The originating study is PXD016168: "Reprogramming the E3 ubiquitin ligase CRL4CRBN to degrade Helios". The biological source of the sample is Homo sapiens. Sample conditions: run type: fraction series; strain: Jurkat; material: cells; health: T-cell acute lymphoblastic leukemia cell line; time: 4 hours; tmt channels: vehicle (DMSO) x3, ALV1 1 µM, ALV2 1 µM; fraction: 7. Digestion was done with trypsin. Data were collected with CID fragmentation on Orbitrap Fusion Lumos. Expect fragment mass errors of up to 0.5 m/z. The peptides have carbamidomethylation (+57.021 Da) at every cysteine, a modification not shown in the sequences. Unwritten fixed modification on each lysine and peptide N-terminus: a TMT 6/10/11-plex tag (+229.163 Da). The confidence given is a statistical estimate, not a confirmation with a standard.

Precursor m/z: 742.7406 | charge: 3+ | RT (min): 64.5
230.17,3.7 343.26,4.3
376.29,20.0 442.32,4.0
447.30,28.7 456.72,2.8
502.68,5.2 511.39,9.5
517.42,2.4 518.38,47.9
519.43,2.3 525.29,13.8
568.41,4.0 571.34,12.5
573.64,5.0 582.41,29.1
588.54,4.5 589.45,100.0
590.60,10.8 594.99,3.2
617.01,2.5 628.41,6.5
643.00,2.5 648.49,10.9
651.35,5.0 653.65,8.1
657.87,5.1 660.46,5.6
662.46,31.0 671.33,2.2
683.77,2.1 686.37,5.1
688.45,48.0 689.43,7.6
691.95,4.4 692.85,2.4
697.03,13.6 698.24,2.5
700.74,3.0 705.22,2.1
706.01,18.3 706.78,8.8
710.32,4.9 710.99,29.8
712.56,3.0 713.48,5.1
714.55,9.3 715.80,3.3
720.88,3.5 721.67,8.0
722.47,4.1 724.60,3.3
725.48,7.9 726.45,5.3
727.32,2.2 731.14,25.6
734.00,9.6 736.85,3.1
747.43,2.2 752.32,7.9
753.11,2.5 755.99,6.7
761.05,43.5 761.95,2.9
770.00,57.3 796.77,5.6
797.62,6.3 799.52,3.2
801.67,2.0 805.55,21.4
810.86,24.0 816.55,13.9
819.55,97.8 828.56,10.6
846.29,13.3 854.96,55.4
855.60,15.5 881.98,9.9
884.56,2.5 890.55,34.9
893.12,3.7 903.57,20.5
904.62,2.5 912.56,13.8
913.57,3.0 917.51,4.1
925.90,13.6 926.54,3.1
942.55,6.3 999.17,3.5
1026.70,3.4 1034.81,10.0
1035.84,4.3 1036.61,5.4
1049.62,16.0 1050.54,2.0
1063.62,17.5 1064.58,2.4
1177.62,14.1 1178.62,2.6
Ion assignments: 343.26 b1, 376.29 y1, 442.32 b2, 447.30 y2, 518.38 y3, 519.43 y3 13C, 525.29 b8 2+, 571.34 b3, 582.41 b9 2+, 589.45 y4, 590.60 y4 13C, 628.41 b4, 657.87 y10 2+, 662.46 b10 2+, 686.37 y11 2+, 688.45 y5, 689.43 y5 13C, 697.03 b11-H2O 2+, 706.01 b11 2+, 761.05 b12-H2O 2+, 770.00 b12 2+, 799.52 y6-NH3, 816.55 y6, 819.55 b13 2+, 828.56 y14 2+, 854.96 b14 2+, 855.60 b6, 890.55 b15 2+, 893.12 y15 2+, 903.57 y7, 904.62 y7 13C, 912.56 b7, 913.57 b7 13C, 925.90 b16 2+, 942.55 y16 2+, 1049.62 b8, 1050.54 b8 13C, 1063.62 y8, 1064.58 y8 13C, 1177.62 y9, 1178.62 y9 13C
Potential peptides:
- LVEGLNGHNCSQVAAAK	99%
Modifications: only the fixed ones; Mass error: +0.3 ppm; Measured neutral mass: 2225.200 Da; Stretches of unproven order: L5-N6